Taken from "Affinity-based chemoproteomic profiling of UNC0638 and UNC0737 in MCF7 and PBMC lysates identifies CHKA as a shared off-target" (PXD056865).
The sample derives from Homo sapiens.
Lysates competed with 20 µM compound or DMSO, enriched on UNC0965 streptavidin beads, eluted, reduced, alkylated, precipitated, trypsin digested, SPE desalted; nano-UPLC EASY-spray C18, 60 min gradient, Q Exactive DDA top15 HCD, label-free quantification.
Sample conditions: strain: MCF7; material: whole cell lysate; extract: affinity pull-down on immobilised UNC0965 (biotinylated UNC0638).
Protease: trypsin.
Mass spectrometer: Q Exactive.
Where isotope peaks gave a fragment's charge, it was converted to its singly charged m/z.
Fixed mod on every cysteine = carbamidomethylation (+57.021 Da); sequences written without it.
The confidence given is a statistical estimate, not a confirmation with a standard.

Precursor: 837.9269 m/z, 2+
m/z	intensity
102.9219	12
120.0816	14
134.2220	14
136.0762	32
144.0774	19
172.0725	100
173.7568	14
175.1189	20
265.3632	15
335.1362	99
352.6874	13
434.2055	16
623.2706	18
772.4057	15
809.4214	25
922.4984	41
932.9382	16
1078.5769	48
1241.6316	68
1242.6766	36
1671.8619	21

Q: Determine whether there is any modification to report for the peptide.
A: Yes. To be listed: carbamylation on the N-terminus.

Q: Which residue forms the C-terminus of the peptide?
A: Arginine, symbol R.

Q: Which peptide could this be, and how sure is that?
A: [Carbamyl]-QYVYGVLFSLAESR - 90%

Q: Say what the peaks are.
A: [(120.0816, "imm. F"), (136.0762, "imm. Y"), (144.0774, "a1"), (172.0725, "b1"), (175.1189, "y1"), (335.1362, "b2"), (434.2055, "b3"), (809.4214, "y7"), (922.4984, "y8"), (1078.5769, "y10"), (1241.6316, "y11")]

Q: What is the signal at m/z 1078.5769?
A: The peak at m/z 1078.5769 comes from y10, that is, the last 10 residues (GVLFSLAESR), charge 1+.

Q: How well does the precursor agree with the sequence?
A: Expected m/z 837.9279; deviation -1.2 ppm.

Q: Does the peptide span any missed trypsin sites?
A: Count: 0.